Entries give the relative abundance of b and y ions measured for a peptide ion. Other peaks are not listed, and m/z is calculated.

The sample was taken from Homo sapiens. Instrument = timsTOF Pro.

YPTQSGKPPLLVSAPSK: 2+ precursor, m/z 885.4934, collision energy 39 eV
234.1448   12 [y2], 261.1234   38 [b2], 331.1976   100 [y3], 362.1711   46 [b3], 402.2347   80 [y4],
489.2667   92 [y5], 490.2296   58 [b4], 577.2617   13 [b5], 588.3351   62 [y6], 701.4192   50 [y7],
762.3781   68 [b7], 814.5033   69 [y8], 859.4308   71 [b8], 911.5560   14 [y9], 1008.6088   33 [y10],
1069.5676   24 [b10], 1182.6517   15 [b11], 1193.7252   40 [y12], 1281.7201   48 [b12], 1368.7522   36 [b13],
1408.8158   26 [y14]

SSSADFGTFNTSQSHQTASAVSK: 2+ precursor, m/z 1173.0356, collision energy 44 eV
333.2133   100 [y3], 448.1674   54 [b5], 562.3195   70 [y6], 595.2358   24 [b6], 663.3672   56 [y7],
791.4258   80 [y8], 900.3734   29 [b9], 928.4847   37 [y9], 1014.4163   30 [b10], 1015.5167   25 [y10],
1230.6073   52 [y12]

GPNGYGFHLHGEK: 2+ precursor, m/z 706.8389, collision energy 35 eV
269.1244   46 [b3], 326.1459   29 [b4], 333.1768   29 [y3], 470.2358   100 [y4], 489.2092   54 [b5],
583.3198   34 [y5], 693.2991   13 [b7], 720.3787   36 [y6], 830.3580   44 [b8], 867.4471   16 [y7],
924.4686   41 [y8], 943.4421   41 [b9], 1080.5010   13 [b10], 1144.5535   47 [y10], 1258.5963   18 [y11],
1266.5651   19 [b12]

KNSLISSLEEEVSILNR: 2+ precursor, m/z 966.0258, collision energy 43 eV
243.1452   68 [b2], 289.1619   67 [y2], 402.2459   81 [y3], 443.2613   81 [b4], 515.3300   25 [y4],
556.3453   66 [b5], 602.3621   46 [y5], 643.3774   33 [b6], 701.4304   100 [y6], 730.4094   12 [b7],
830.4730   27 [y7], 843.4935   33 [b8], 959.5156   25 [y8], 972.5360   28 [b9], 1088.5582   64 [y9],
1201.6423   18 [y10], 1230.6212   32 [b11], 1288.6743   33 [y11], 1329.6896   25 [b12], 1375.7063   24 [y12]

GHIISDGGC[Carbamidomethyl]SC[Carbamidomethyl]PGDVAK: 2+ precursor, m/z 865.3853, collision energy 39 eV
195.0876   46 [b2], 218.1499   37 [y2], 308.1717   100 [b3], 317.2183   26 [y3], 421.2558   64 [b4],
432.2453   13 [y4], 489.2668   30 [y5], 508.2878   30 [b5], 586.3195   72 [y6], 623.3148   36 [b6],
680.3362   42 [b7], 737.3577   31 [b8], 746.3502   38 [y7], 833.3822   31 [y8], 897.3883   21 [b9],
984.4203   15 [b10], 993.4128   27 [y9], 1050.4343   25 [y10], 1107.4558   35 [y11], 1144.4510   28 [b11],
1222.4827   37 [y12], 1309.5148   28 [y13], 1413.5521   19 [b14], 1422.5988   21 [y14], 1535.6829   6 [y15],
1583.6577   24 [b16]